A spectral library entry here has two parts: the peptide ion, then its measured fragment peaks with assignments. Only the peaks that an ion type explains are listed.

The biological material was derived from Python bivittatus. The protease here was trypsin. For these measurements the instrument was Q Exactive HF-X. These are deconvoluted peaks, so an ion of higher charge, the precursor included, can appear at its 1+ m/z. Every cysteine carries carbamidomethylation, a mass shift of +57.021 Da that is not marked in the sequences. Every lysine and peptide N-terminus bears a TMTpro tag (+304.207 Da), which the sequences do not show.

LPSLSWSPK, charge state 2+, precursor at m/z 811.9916
(159.0916 m/z, 24) imm W
(185.0919 m/z, 34) internal-PS
(280.1653 m/z, 24) internal-PSL-H2O
(298.1764 m/z, 20) internal-PSL
(305.2143 m/z, 299) tag ion
(385.2078 m/z, 28) internal-PSLS
(390.3034 m/z, 356) a1
(418.2984 m/z, 999) b1
(451.3199 m/z, 257) y1
(548.3730 m/z, 845) y2
(602.3832 m/z, 73) b3
(617.3939 m/z, 24) y3-H2O
(635.4049 m/z, 288) y3
(687.4721 m/z, 36) a4
(697.4565 m/z, 20) b4-H2O
(715.4672 m/z, 97) b4
(784.4883 m/z, 28) b5-H2O
(802.4993 m/z, 98) b5
(821.4834 m/z, 99) y4
(908.5165 m/z, 138) y5
(960.5834 m/z, 34) a6
(970.5681 m/z, 40) b6-H2O
(988.5792 m/z, 49) b6
(1021.6020 m/z, 33) y6
(1057.6022 m/z, 39) b7-H2O
(1075.6117 m/z, 130) b7
(1108.6410 m/z, 22) y7
(1187.6729 m/z, 33) y8-H2O
(1205.6851 m/z, 464) y8
(1622.9794 m/z, 553) precursor
P(correct): 99%

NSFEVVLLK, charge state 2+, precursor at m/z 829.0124
(120.0810 m/z, 125) imm F
(305.2144 m/z, 158) tag ion
(419.2574 m/z, 110) b1
(451.3201 m/z, 494) y1
(478.2937 m/z, 19) a2
(506.2896 m/z, 79) b2
(564.4044 m/z, 208) y2
(625.3635 m/z, 40) a3
(653.3582 m/z, 84) b3
(677.4883 m/z, 255) y3
(754.4051 m/z, 38) a4
(776.5571 m/z, 147) y4
(782.4007 m/z, 320) b4
(820.0098 m/z, 19) precursor-H2O++
(853.4750 m/z, 46) a5
(875.6254 m/z, 72) y5
(881.4695 m/z, 348) b5
(952.5446 m/z, 23) a6
(980.5377 m/z, 414) b6
(1004.6668 m/z, 47) y6
(1093.6219 m/z, 295) b7
(1151.7378 m/z, 20) y7
(1206.7076 m/z, 114) b8
(1238.7675 m/z, 25) y8
(1657.0187 m/z, 999) precursor
P(correct): 99%

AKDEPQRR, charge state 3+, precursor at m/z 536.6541
(112.0875 m/z, 59) imm R-NH3
(157.1086 m/z, 56) y1-H2O
(158.0925 m/z, 43) y1-NH3
(175.1191 m/z, 991) y1
(278.6690 m/z, 98) y4++
(305.2144 m/z, 57) tag ion
(334.1855 m/z, 53) y5-H2O++
(343.1901 m/z, 99) y5++
(462.2934 m/z, 196) b3++
(511.2635 m/z, 48) internal-EPQR
(526.8150 m/z, 133) b4++
(530.6523 m/z, 78) precursor-H2O+++
(539.3058 m/z, 44) y4-NH3
(556.3318 m/z, 157) y4
(639.3710 m/z, 54) b6++
(668.3463 m/z, 63) y5-NH3
(685.3746 m/z, 183) y5
(708.9011 m/z, 42) b7-NH3++
(717.4147 m/z, 128) b7++
(923.5788 m/z, 137) b3
(1607.9465 m/z, 999) precursor
P(correct): 98%

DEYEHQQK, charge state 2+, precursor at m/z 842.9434
(110.0716 m/z, 15) imm H
(305.2143 m/z, 55) tag ion
(420.2412 m/z, 149) b1
(451.3197 m/z, 107) y1
(521.2889 m/z, 12) a2
(549.2841 m/z, 63) b2
(562.3506 m/z, 22) y2-NH3
(579.3784 m/z, 100) y2
(684.3527 m/z, 30) a3
(689.4247 m/z, 16) y3-H2O
(690.4108 m/z, 39) y3-NH3
(707.4364 m/z, 105) y3
(712.3463 m/z, 59) b3
(950.4531 m/z, 43) a5
(955.5267 m/z, 15) y5-H2O
(973.5385 m/z, 34) y5
(978.4481 m/z, 130) b5
(1078.5122 m/z, 20) a6
(1106.5072 m/z, 135) b6
(1136.6019 m/z, 49) y6
(1234.5638 m/z, 96) b7
(1247.6285 m/z, 16) y7-H2O
(1265.6437 m/z, 81) y7
(1684.8768 m/z, 999) precursor
P(correct): 99%

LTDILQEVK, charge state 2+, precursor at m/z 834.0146
(305.2143 m/z, 176) tag ion
(390.3034 m/z, 92) a1
(418.2986 m/z, 247) b1
(451.3199 m/z, 408) y1
(519.3465 m/z, 58) b2
(550.3885 m/z, 156) y2
(634.3734 m/z, 363) b3
(661.4205 m/z, 23) y3-H2O
(679.4310 m/z, 113) y3
(719.4640 m/z, 33) a4
(747.4575 m/z, 223) b4
(789.4779 m/z, 16) y4-H2O
(790.4618 m/z, 50) y4-NH3
(807.4893 m/z, 130) y4
(860.5411 m/z, 217) b5
(920.5732 m/z, 132) y5
(960.6051 m/z, 20) a6
(988.6005 m/z, 135) b6
(1033.6573 m/z, 113) y6
(1117.6425 m/z, 206) b7
(1148.6851 m/z, 39) y7
(1216.7114 m/z, 124) b8
(1249.7338 m/z, 94) y8
(1667.0225 m/z, 999) precursor
P(correct): 99%